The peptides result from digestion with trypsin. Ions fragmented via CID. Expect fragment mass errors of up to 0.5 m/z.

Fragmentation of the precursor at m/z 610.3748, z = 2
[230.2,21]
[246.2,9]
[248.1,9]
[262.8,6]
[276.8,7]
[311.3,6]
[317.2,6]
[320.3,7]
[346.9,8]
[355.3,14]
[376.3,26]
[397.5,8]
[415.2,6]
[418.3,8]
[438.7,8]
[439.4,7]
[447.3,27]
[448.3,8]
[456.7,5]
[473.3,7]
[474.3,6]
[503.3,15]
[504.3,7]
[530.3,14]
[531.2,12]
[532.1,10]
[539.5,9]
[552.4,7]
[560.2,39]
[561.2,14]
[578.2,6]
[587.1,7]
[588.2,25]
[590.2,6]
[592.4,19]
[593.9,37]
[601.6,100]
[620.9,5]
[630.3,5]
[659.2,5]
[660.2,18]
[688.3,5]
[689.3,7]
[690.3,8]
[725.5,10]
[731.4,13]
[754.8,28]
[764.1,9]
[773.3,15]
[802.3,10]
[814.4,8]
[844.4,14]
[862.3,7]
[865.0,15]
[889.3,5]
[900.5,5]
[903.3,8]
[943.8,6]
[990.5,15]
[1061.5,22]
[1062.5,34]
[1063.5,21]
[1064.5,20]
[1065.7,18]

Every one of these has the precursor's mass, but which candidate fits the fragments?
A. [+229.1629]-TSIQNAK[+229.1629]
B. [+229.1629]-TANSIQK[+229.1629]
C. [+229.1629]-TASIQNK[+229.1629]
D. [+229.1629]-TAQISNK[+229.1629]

A ([+229.1629]-TSIQNAK[+229.1629]).

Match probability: 0.95
What each peak is: 376.3 is y1, 418.3 is b2, 447.3 is y2, 448.3 is y2 13C, 503.3 is a3, 601.6 is parent-H2O^2, 659.2 is b4, 689.3 is y4, 773.3 is b5, 802.3 is y5, 844.4 is b6, 889.3 is y6